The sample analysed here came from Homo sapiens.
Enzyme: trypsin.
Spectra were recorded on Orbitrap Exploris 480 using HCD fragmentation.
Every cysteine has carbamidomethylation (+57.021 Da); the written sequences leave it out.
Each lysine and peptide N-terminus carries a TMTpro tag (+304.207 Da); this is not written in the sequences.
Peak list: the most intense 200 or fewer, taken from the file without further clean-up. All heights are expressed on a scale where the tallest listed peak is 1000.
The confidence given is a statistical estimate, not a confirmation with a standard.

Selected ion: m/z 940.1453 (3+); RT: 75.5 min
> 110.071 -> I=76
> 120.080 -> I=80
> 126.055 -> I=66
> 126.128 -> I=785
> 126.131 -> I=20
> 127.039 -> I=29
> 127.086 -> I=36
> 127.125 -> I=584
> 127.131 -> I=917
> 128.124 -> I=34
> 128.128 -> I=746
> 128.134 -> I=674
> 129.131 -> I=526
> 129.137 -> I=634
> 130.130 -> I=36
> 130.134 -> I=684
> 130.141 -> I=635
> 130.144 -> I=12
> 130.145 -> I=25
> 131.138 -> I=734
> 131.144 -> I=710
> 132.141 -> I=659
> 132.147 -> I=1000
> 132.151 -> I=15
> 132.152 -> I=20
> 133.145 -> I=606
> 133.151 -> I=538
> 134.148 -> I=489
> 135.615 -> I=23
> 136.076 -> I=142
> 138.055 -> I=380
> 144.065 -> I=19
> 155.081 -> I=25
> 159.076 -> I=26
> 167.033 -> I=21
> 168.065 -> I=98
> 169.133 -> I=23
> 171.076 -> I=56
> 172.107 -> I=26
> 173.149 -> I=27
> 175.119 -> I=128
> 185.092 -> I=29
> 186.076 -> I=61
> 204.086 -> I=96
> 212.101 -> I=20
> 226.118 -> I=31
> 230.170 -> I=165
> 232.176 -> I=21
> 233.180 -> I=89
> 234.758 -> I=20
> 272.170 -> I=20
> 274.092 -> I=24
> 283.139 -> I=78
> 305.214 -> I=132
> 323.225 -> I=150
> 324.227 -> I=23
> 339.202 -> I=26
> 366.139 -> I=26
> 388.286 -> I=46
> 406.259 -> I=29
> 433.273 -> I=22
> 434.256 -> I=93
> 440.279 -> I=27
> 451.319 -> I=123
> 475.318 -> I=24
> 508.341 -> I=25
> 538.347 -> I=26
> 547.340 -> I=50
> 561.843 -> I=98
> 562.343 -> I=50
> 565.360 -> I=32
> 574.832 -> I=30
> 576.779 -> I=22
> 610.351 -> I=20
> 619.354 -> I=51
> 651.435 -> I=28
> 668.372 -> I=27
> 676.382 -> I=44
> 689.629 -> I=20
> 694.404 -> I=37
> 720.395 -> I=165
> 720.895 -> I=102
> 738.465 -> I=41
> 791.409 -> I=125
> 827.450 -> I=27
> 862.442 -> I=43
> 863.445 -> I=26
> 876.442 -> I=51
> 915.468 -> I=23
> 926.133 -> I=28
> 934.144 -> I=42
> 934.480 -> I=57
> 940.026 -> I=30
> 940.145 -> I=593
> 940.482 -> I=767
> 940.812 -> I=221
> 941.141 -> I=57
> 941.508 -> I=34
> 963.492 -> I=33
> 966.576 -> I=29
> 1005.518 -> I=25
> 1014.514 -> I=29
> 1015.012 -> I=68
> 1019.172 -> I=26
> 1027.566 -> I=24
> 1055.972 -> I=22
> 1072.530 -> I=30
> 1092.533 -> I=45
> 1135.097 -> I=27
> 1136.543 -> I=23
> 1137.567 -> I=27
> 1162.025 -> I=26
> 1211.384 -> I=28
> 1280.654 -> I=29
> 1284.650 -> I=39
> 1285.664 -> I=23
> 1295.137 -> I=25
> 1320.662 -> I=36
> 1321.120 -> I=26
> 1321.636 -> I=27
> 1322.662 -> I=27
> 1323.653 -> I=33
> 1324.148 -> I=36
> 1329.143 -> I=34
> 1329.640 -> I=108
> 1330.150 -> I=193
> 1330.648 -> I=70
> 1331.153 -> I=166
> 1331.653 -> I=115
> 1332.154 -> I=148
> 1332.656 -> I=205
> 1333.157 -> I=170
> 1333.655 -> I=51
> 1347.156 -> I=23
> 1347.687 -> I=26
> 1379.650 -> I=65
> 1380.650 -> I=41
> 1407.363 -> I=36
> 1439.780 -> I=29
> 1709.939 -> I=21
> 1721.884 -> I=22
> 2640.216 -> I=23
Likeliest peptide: ELEDATETADAMN[+0.9840]REVSSLK
Match confidence: 0.98
Lower-ranked matches: none found
Modified residues: deamidation on N13
Monoisotopic mass: 2817.4199 Da
Bond coverage: 14 of 19
Fragment ions: 451.32 y1+ +K, 651.44 y3+ +SL, 738.47 y4+ +S, 966.58 y6+ +EV, 561.84 y7++ +R, 619.35 y8++ +N[+0.9840], 1439.78 y10+ +AM, 720.40 y10++, 1014.51 y16++, 1136.54 y18++ +ED, 434.26 b1+ +E, 547.34 b2+ +L, 676.38 b3+ +E, 791.41 b4+ +D, 862.44 b5+ +A, 963.49 b6+ +T, 1092.53 b7+ +E, 1379.65 b10+ +TAD, 610.35 y8-H2O++, 406.26 a1+, 934.14 precursor-H2O+++, 940.15 precursor+++, 305.21 intact tag, 126.13 reporter ion, 126.13 reporter ion, 127.13 reporter ion, 127.13 reporter ion, 128.12 reporter ion, 128.13 reporter ion, 128.13 reporter ion, 129.13 reporter ion, 129.14 reporter ion, 130.13 reporter ion, 130.13 reporter ion, 130.14 reporter ion, 130.14 reporter ion, 130.15 reporter ion, 131.14 reporter ion, 131.14 reporter ion, 132.14 reporter ion, 132.15 reporter ion, 132.15 reporter ion, 132.15 reporter ion, 133.15 reporter ion, 133.15 reporter ion, 134.15 reporter ion, 562.34 y7++ isotope, 720.90 y10++ isotope, 863.45 b5+ isotope, 934.48 precursor-H2O+++ isotope, 940.48 precursor+++ isotope, 940.81 precursor+++ 2nd isotope, 941.14 precursor+++ 3rd isotope, 1015.01 y16++ isotope, 1380.65 b10+ isotope